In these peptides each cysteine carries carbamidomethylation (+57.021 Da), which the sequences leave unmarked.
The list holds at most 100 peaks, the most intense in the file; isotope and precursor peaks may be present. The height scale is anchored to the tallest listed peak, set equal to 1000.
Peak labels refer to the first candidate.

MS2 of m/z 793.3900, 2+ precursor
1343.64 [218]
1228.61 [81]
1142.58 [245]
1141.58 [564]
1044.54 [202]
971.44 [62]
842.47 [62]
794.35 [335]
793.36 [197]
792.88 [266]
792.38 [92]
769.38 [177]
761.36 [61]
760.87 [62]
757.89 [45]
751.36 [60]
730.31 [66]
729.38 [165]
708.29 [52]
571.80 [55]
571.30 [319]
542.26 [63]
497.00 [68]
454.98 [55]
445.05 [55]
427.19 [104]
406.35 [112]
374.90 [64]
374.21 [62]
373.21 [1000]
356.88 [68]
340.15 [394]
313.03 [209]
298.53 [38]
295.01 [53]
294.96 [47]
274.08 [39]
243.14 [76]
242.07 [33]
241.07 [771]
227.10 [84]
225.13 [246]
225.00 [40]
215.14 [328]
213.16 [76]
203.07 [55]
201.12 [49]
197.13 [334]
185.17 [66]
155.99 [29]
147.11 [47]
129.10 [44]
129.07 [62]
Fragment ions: 147.11 y1 +K; 373.21 y3 +PE; 729.38 y6 +ENI; 842.47 y7 +L; 1044.54 y9 +DS; 1141.58 y10 +P; 571.30 y10++; 1228.61 y11 +S; 1343.64 y12 +D; 243.14 b2 +(ac)-SI; 129.10 y1-H2O; 225.13 b2-H2O; 340.15 b3-H2O; 427.19 b4-H2O; 215.14 a2; 201.12 internal SL; 203.07 internal DS; 227.10 internal PE; 374.21 y3 13C; 571.80 y10++ 13C; 1142.58 y10 13C
What it could be:
#1 (ac)-SIDSPDSLENIPEK [99%]
Modifications: acetylation on the N-terminus; Chemical formula: C67H108N16O28; Monoisotopic mass: 1584.7519 Da; Precursor error: +8.5 ppm; Explained intensity: 54%; Cleavages seen: 8 of 13; Stretches of unproven order: S1-I2, D6-S7, E9-I11, P12-E13

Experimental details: Origin (species): Homo sapiens. Fragmentation type: HCD.